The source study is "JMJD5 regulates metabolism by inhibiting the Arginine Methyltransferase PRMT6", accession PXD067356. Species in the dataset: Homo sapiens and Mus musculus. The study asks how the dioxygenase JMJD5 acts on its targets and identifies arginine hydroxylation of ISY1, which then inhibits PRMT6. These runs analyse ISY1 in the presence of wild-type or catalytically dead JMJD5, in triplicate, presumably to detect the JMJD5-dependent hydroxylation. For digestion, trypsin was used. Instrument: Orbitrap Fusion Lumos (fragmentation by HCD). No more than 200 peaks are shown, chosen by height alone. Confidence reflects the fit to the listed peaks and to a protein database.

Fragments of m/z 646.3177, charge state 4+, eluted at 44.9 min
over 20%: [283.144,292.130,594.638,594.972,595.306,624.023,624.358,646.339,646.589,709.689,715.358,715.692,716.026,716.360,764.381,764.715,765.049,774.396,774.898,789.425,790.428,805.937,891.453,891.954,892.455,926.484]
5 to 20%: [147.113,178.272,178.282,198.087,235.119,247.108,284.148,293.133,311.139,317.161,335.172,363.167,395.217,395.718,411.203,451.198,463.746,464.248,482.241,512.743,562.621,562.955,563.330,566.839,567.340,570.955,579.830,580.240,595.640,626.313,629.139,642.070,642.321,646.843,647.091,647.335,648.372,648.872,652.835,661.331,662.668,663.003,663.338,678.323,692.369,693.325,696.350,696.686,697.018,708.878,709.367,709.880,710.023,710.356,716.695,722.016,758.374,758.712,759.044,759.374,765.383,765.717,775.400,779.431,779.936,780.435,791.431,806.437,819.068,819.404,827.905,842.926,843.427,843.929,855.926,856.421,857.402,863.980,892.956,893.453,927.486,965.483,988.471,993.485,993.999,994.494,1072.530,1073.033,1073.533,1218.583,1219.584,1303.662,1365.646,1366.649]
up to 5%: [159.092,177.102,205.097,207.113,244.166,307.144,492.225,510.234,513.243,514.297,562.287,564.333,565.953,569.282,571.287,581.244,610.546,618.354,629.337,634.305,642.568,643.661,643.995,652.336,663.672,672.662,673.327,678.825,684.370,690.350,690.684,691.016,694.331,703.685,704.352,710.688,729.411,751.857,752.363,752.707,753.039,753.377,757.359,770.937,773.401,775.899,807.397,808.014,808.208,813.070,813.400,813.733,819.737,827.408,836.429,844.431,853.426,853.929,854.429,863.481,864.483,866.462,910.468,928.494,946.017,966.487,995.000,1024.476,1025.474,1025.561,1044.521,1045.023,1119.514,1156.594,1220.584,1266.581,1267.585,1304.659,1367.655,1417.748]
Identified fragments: 147.113 y1, 244.166 y2, 563.330 y4, 692.369 y5, 789.425 y6, 395.217 y6^2, 926.484 y7, 463.746 y7^2, 1025.561 y8, 1156.594 y9, 1303.662 y10, 652.336 y10^2, 708.878 y11^2, 774.396 y12^2, 842.926 y13^2, 562.287 y13^3, 891.453 y14^2, 594.638 y14^3, 643.661 y15^3, 662.668 y16^3, 696.350 y17^3, 1072.530 y18^2, 715.358 y18^3, 764.381 y19^3, 292.130 b3, 1218.583 b21^2, 363.167 int FGTG, 626.313 int PHMLF, 293.133 b3+i, 395.718 y6^2+i, 464.248 y7^2+i, 564.333 y4+i, 594.972 y14^3+i, 595.306 y14^3+2i, 595.640 y14^3+3i, 643.995 y15^3+i, 652.835 y10^2+i, 663.003 y16^3+i, 663.338 y16^3+2i, 663.672 y16^3+3i, 696.686 y17^3+i, 697.018 y17^3+2i, 715.692 y18^3+i, 716.026 y18^3+2i, 716.360 y18^3+3i, 764.715 y19^3+i, 765.049 y19^3+2i, 765.383 y19^3+3i, 774.898 y12^2+i, 775.400 y12^2+2i, 775.899 y12^2+3i, 790.428 y6+i, 791.431 y6+2i, 843.427 y13^2+i, 843.929 y13^2+2i, 844.431 y13^2+3i, 891.954 y14^2+i, 892.455 y14^2+2i, 892.956 y14^2+3i, 927.486 y7+i, 928.494 y7+2i, 1073.033 y18^2+i, 1073.533 y18^2+2i, 1304.659 y10+i
Best candidate: GAYFGTGFPHMLFMVHPEYRPK [99%]
Modifications: none; Formula: C123H172N30O28S2; Precursor error: +0.7 ppm; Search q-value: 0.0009